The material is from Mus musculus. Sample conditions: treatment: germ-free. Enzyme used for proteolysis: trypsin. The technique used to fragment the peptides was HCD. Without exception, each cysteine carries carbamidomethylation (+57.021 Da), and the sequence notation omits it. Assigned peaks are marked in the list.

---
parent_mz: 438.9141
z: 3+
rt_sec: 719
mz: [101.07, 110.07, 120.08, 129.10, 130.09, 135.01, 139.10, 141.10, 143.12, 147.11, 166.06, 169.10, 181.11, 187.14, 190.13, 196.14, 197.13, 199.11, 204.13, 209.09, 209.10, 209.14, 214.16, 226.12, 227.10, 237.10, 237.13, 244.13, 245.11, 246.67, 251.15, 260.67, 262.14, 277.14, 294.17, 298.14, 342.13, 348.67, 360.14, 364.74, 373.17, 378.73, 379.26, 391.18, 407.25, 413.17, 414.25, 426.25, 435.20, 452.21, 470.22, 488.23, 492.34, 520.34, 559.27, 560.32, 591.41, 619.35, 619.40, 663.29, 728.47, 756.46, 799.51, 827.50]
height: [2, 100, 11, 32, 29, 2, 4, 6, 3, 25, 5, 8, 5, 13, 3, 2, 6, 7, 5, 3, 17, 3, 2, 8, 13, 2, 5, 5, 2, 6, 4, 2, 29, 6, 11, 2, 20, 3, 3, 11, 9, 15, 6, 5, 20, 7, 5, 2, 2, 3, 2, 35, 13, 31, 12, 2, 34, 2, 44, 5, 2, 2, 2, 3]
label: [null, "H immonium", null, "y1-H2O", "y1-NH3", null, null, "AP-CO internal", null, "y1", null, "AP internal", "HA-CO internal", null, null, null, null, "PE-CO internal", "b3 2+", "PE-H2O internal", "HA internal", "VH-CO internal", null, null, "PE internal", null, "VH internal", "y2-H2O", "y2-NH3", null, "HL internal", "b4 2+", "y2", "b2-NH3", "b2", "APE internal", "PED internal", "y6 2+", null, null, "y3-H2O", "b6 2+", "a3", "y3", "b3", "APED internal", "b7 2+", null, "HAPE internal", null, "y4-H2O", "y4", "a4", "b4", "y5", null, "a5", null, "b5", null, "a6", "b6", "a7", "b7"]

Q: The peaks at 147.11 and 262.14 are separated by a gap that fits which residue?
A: The separation is 115.03, consistent with aspartate (D) at residue mass 115.03.

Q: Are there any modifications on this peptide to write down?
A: Negative.

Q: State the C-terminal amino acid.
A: It is lysine (K).

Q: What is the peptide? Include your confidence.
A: RHLLVHAPEDK (prob. 99%)

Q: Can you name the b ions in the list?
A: b2, b3, b4, b5, b6 and b7.

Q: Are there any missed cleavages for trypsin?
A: 1 missed: after R1.